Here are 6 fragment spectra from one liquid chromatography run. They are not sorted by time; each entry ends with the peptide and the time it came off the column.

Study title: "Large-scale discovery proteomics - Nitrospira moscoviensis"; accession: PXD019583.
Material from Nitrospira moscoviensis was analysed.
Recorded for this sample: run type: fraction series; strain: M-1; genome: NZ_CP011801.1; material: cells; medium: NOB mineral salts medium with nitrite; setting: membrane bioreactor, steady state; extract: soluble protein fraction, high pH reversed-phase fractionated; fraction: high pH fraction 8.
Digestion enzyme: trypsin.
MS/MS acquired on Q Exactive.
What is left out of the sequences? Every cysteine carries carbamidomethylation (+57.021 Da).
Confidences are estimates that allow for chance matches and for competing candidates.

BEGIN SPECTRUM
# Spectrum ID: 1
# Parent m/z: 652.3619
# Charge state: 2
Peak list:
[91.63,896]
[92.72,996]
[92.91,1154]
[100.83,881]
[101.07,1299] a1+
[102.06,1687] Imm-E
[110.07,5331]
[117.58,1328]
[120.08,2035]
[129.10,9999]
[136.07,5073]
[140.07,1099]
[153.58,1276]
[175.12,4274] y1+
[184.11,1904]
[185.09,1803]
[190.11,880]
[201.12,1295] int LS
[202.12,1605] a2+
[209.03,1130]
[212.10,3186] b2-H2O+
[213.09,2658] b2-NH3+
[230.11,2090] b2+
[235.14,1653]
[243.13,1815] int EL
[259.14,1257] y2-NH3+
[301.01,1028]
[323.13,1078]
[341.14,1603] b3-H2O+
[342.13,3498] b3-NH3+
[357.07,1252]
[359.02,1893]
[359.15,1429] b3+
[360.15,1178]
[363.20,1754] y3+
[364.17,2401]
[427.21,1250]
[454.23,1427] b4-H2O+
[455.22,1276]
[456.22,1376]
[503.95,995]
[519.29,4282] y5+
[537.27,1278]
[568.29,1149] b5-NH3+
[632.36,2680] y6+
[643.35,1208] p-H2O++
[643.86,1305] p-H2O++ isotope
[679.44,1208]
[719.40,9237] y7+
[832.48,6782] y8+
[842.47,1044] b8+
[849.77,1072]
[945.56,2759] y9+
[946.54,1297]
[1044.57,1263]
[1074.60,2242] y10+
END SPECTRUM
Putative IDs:
* QTELLSLGVSTR 99%
RT (min): 57.4

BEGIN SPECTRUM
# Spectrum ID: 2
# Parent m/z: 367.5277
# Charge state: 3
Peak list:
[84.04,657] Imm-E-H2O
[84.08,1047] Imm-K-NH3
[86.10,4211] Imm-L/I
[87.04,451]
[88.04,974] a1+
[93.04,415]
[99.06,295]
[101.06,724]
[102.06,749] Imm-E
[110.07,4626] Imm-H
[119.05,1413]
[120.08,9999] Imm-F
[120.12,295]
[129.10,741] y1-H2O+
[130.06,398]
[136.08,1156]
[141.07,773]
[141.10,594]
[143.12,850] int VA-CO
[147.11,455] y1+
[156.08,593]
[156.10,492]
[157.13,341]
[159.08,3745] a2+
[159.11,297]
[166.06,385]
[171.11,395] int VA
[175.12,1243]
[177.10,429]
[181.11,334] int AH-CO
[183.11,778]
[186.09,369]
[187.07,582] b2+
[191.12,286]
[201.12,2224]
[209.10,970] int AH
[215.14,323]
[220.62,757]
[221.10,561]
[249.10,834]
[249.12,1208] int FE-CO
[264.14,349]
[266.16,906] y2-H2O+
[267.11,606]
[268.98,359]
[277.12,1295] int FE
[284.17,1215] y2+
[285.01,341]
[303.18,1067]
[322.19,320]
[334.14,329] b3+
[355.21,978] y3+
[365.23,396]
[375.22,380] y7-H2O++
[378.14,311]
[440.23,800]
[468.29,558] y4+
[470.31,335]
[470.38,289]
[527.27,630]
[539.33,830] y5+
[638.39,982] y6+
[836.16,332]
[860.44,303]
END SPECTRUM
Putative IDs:
* DAFEVALAHK 99%
RT (min): 42.5

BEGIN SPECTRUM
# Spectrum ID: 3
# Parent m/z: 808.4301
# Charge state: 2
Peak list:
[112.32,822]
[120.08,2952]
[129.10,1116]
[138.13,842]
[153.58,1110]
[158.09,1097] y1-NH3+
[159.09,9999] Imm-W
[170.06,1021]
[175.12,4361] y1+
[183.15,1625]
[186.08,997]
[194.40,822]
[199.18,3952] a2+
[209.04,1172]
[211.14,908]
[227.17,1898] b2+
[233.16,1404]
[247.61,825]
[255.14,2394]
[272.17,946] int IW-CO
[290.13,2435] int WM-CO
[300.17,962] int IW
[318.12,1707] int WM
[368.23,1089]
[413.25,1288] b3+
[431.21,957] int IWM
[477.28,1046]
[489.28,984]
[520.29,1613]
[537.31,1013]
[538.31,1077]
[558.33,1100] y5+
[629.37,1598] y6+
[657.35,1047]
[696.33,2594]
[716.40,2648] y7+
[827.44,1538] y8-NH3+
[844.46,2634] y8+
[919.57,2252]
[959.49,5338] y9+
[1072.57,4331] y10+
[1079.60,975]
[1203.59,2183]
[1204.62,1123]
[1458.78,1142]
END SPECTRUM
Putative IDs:
* LIWMLDQSAAAQLR 99%
RT (min): 86.5

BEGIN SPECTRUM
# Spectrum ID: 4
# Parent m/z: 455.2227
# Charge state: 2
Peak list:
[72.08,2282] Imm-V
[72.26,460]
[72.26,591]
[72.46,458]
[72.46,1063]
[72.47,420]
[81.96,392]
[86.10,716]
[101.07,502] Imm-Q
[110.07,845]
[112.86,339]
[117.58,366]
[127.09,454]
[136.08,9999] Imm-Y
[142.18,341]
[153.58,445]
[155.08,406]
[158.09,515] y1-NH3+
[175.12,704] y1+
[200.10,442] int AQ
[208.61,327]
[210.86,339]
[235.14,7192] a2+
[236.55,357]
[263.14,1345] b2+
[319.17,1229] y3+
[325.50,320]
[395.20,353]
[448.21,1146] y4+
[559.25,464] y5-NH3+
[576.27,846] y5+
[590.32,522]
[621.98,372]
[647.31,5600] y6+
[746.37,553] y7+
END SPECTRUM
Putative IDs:
* YVAQESGR 99%
RT (min): 6.1

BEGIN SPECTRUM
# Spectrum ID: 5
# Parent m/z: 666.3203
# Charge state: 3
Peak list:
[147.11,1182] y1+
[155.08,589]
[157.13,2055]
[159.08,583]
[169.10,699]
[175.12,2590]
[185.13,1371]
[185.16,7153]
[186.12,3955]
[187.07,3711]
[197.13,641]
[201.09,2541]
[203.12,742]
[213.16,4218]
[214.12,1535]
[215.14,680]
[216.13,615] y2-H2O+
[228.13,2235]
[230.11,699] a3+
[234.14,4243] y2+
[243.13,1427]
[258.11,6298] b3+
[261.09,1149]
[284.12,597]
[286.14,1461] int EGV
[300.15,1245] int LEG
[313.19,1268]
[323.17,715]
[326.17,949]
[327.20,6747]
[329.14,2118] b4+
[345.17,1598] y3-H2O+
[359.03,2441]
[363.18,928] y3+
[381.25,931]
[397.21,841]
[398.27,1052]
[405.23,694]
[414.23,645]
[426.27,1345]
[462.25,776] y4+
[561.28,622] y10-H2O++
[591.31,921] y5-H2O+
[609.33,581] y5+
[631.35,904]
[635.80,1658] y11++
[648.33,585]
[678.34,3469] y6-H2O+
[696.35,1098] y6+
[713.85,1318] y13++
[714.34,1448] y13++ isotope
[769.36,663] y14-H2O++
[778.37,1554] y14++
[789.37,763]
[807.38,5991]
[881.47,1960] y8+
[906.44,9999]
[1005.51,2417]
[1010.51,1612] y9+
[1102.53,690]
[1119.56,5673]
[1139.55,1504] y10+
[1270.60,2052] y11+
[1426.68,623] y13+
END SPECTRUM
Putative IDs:
* AGEALEGVMEEGKSFVESK 99%
RT (min): 80.0

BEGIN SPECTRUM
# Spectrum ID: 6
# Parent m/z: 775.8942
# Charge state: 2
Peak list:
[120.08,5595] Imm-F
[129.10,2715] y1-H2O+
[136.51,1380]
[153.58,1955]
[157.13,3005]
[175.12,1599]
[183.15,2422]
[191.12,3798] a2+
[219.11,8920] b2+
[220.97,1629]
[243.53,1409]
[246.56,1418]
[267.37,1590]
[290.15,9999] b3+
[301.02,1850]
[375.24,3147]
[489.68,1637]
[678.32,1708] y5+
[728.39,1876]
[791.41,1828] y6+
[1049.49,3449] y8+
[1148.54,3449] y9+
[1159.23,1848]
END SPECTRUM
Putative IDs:
* FAAIVEEIKECNK 99%
RT (min): 49.2